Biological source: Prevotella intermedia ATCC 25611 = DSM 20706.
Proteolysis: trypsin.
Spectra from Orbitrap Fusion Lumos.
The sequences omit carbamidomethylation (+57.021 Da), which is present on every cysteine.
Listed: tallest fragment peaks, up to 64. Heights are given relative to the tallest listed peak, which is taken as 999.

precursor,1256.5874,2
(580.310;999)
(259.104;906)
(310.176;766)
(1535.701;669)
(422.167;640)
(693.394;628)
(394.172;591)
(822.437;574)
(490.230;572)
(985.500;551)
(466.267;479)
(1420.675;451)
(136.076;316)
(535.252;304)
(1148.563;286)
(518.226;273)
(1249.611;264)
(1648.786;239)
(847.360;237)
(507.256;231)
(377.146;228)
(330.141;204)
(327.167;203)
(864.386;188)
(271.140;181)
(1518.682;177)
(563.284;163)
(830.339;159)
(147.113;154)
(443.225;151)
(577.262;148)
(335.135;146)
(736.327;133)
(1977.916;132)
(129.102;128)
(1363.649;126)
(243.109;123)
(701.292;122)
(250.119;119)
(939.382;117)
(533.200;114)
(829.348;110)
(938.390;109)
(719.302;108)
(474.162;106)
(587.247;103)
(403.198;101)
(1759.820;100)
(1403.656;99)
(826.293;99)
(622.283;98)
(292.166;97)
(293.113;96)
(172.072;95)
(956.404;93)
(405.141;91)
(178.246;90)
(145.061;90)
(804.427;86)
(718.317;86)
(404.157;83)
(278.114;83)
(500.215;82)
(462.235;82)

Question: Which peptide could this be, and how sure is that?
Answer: SGNYLSNQIDGNTYYEINGVYK [99%]

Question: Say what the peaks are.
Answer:
- y1, 147.113
- y2, 310.176
- y4, 466.267
- y5, 580.310
- y6, 693.394
- y7, 822.437
- y8, 985.500
- y9, 1148.563
- y10, 1249.611
- y11, 1363.649
- y12, 1420.675
- y13, 1535.701
- y14, 1648.786
- y17, 1977.916
- b2, 145.061
- b3, 259.104
- b4, 422.167
- b5, 535.252
- b6, 622.283
- b7, 736.327
- b8, 864.386
- y1-H2O, 129.102
- y2-H2O, 292.166
- y5-NH3, 563.284
- y7-H2O, 804.427
- y12-NH3, 1403.656
- y13-NH3, 1518.682
- y15-NH3, 1759.820
- b4-H2O, 404.157
- b4-NH3, 405.141
- b5-NH3, 518.226
- b7-H2O, 718.317
- b7-NH3, 719.302
- b8-NH3, 847.360
- a4, 394.172
- a5, 507.256
- internal-GN, 172.072
- internal-NQ, 243.109
- internal-NY-CO, 250.119
- internal-NGV, 271.140
- internal-NY, 278.114
- internal-YE, 293.113
- internal-SNQ, 330.141
- internal-GNY, 335.135
- internal-LSNQ, 443.225
- immonium Y, 136.076